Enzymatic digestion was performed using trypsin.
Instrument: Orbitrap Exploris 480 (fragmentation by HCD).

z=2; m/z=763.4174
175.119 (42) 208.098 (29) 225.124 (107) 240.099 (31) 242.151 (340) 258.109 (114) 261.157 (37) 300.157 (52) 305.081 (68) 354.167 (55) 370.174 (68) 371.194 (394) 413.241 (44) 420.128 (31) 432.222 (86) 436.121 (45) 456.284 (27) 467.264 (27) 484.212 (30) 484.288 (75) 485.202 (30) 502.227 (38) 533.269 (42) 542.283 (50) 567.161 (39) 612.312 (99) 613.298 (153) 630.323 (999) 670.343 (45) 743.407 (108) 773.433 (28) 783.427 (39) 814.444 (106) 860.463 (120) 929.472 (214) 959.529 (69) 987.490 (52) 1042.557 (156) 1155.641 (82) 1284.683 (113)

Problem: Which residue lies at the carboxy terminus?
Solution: Lysine (K).

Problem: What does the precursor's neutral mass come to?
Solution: In daltons, 1524.820, from (m/z − 1.00728) × 2.

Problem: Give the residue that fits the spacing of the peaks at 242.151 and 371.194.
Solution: With a residue mass of 129.043, glutamate (E) matches the gap of 129.043.

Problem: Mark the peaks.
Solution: 630.323 y6 | 371.194 b3 | 242.151 b2 | 929.472 y9 | 1042.557 y10 | 613.298 y6-NH3 | 258.109 internal QE | 1284.683 y12 | 743.407 y7 | 225.124 b2-NH3 | 814.444 y8 | 612.312 y6-H2O | 432.222 y4 | 1155.641 y11 | 370.174 internal PTGN | 354.167 b3-NH3 | 300.157 internal LDA | 413.241 internal LLDA | 533.269 y5 | 783.427 b7 | 261.157 y2 | 240.099 internal QE-H2O

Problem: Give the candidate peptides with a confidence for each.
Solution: {"IQELLDAIPTGNNK": "confident"}

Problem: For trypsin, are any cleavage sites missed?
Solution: No missed sites.

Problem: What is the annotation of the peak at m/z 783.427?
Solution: Peak m/z 783.427 -> b7: the first 7 residues (IQELLDA), charge 1+.